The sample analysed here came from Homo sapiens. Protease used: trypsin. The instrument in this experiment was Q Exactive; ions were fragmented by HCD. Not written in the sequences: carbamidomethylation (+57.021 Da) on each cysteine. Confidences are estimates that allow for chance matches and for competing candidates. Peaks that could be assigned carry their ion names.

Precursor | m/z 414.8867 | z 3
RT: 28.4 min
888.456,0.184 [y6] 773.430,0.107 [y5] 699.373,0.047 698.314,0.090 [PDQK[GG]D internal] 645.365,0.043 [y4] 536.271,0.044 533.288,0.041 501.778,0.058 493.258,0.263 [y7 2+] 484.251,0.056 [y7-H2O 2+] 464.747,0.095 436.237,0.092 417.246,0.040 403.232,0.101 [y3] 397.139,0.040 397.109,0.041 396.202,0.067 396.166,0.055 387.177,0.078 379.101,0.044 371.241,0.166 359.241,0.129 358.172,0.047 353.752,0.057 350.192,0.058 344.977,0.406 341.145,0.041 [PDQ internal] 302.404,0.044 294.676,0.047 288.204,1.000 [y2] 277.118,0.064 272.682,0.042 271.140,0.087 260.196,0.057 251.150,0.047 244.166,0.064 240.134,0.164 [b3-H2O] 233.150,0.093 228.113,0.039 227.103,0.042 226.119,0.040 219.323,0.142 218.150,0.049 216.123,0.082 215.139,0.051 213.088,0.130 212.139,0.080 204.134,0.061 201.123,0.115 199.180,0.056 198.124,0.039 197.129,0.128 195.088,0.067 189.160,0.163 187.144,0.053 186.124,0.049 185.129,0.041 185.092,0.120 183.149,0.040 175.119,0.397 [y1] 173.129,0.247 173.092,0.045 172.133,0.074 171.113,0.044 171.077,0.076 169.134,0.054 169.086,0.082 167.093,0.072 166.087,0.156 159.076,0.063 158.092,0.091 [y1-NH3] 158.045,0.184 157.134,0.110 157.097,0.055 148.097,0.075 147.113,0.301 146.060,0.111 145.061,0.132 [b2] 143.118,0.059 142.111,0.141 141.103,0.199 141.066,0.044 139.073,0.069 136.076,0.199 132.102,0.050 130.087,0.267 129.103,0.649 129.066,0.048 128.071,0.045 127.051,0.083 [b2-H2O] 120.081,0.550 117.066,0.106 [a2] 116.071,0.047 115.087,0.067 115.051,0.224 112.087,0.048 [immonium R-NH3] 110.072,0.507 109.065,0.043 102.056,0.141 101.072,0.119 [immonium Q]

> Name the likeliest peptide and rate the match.
GSLPDQK[GG]DLR
Match probability: 99%
Close rivals: nothing close

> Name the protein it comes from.
F-box only protein 42 (FBXO42, Q6P3S6), residues 487 to 496.

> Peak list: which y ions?
y1, y2, y3, y4, y5, y6 and y7.

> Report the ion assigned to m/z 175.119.
That peak, m/z 175.119, is y1: the last residue (R), charge 1+.